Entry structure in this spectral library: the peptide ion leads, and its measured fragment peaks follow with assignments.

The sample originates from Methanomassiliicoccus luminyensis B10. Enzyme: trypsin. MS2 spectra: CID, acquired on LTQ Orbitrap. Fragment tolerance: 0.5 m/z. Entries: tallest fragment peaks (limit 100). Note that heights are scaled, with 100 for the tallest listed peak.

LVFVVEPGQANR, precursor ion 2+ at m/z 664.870
213.17 1
289.32 2 y2
315.19 2
346.16 2
351.18 2
352.31 2
360.22 8 y3 or b3
431.24 5 a4
436.10 1
445.37 2
459.19 12 b4
475.32 2
488.48 3 y4
513.27 1
530.23 5
537.56 1
538.35 1
540.40 2 b5-H2O
543.00 2
545.35 2 y5
549.97 1
555.57 1
558.57 51 b5
559.45 4 b5 iso1
560.19 1
570.24 3
571.52 1
574.18 2
588.26 5
609.37 1
625.45 1
642.45 100 y6
643.42 8 y6 iso1
646.44 4
647.59 2
650.75 2
651.48 1
655.19 9
655.89 7 prec-H2O++
656.57 5
669.36 1
687.29 38 b6
688.45 4 b6 iso1
739.35 1
754.49 1
771.42 57 y7
772.45 5 y7 iso1
784.36 1
841.39 2 b8
870.51 36 y8
871.50 4 y8 iso1
901.43 1
923.29 1
925.57 1
958.34 2
969.48 12 y9 or b9
970.54 1
977.57 1
1039.65 1
1040.52 3 b10
1106.37 1
1110.59 1
1116.60 7 y10
1154.23 1
Certainty: almost certain, 99%